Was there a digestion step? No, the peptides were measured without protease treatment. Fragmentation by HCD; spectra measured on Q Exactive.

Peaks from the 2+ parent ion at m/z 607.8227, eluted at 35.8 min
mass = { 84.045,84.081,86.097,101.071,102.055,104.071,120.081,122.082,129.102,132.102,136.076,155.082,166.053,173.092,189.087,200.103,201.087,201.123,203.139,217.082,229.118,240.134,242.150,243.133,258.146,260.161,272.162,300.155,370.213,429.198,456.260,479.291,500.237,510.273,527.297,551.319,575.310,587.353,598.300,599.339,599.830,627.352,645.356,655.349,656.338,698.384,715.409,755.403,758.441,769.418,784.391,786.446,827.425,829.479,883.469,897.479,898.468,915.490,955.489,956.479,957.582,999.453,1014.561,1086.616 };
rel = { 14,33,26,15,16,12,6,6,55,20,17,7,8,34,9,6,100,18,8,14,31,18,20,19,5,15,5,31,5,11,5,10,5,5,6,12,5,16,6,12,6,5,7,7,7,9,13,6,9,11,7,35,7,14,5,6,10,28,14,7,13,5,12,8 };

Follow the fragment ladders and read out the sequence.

For the precursor at m/z 607.8227 in charge state 2+, the neutral mass is 1213.631 Da.

Here is the y series, read from the C-terminus and starting from water plus a proton (19.018):
y1 132.102: +113.084 = L/I
y2 260.161: +128.059 = Q
y 587.353: +327.192 = a gap (residues unknown)
y 715.409: +128.056 = Q
y 786.446: +71.037 = A
y 915.490: +129.044 = E
y 1014.561: +99.071 = V
From: last y ion; to: whole peptide (MH+); difference: 200.08 = maybe A + E, or C + P; order not shown

b series, read from the N-terminus, beginning at a proton (1.007):
b2 201.087: +200.080 = maybe A + E, or C + P; order not shown
b3 300.155: +99.068 = V
b4 429.198: +129.043 = E
b5 500.237: +71.039 = A
b 827.425: +327.188 = a gap (residues unknown)
b 955.489: +128.064 = Q
Interval from the last b ion to the full peptide (MH+ less H2O): 241.14 = maybe L/I + Q; order not shown

The complement of y 587.353 lies 199.13 from b 827.425: maybe A + K; order not shown

Putting the steps together: {200.080}VEAQ{199.13}QQL. This is not a full sequence. Read L as L or I.

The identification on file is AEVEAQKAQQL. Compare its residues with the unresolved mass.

- AE: calculated 200.080, observed 200.080
- KA: calculated 199.132, observed 199.13
The peptide's calculated mass is 1213.630 Da.

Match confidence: very high, 99%
Ion assignments: 84.045 immonium E-H2O, 84.081 immonium K-NH3, 86.097 immonium L/I, 101.071 immonium Q, 102.055 immonium E, 132.102 y1, 173.092 a2, 200.103 internal AQ, 201.087 b2, 201.123 internal EV-CO, 229.118 internal EV, 242.150 y2-H2O, 243.133 y2-NH3, 260.161 y2, 272.162 a3, 300.155 b3, 429.198 b4, 456.260 internal QKAQ, 500.237 b5, 587.353 y5, 698.384 y6-NH3, 715.409 y6, 769.418 y7-NH3, 786.446 y7, 827.425 b8, 897.479 y8-H2O, 898.468 y8-NH3, 915.490 y8, 955.489 b9, 1014.561 y9